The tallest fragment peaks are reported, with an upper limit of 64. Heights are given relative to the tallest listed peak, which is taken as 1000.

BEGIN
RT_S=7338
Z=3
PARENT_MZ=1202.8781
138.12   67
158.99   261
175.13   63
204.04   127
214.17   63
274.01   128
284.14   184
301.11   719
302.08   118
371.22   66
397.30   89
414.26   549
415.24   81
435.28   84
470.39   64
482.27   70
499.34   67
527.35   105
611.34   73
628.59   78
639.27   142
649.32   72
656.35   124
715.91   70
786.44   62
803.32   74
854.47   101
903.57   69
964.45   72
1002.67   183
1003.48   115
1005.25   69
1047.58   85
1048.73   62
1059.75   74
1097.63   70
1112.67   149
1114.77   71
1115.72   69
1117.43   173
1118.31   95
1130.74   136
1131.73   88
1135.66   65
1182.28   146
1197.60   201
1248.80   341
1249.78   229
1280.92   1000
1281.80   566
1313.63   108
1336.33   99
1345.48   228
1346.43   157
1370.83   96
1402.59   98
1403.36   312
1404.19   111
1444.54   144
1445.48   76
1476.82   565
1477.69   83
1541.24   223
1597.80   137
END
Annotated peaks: Imm-W 158.99; y1 175.13; b2-NH3 284.14; b2 301.11; b3-NH3 397.30; b3 414.26; b3 iso1 415.24; y3 435.28; a4 499.34; b4 527.35; b5-NH3 or y15-H2O+++ 639.27; y5 649.32; b5 656.35; y11++ 715.91; b6-NH3 786.44; b6 803.32; y21+++ 854.47; y16++ 1002.67; b8 1047.58; b8 iso1 1048.73; y18++ 1117.43; y21++ 1280.92; y22-H2O++ 1336.33; y22++ 1345.48; y23++ 1402.59
Assignment: WNILEFDEPTENDAQC[Carbamidomethyl]LTRPYYSDVDIM[Oxidation]R
Est. probability: 0.99
Modified residues: carbamidomethylation on C16 and oxidation on M28
Molecular formula: C157H232N40O54S2
Calculated mass: 3605.6079 Da
Error: +1.3 ppm
Matched intensity: 47%
Backbone bonds with an ion: 13 of 28
Source protein: Coagulation factor V (F5, P12259)
Order not shown by the fragments: W1-N2, P9-E11, N12-D13, A14-T18, R19-D24, V25-D26, I27-M28

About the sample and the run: The sample derives from Homo sapiens. Experimental condition: material: neuron-derived exosomes from blood plasma; clinical group: Parkinson disease; extract: L1CAM immunocapture, S-trap tryptic digest. The protein sample was treated with trypsin for digestion. Mass spectrometer: Orbitrap Fusion. Fragmentation method: HCD. Fragment m/z values are accurate only to about 0.5.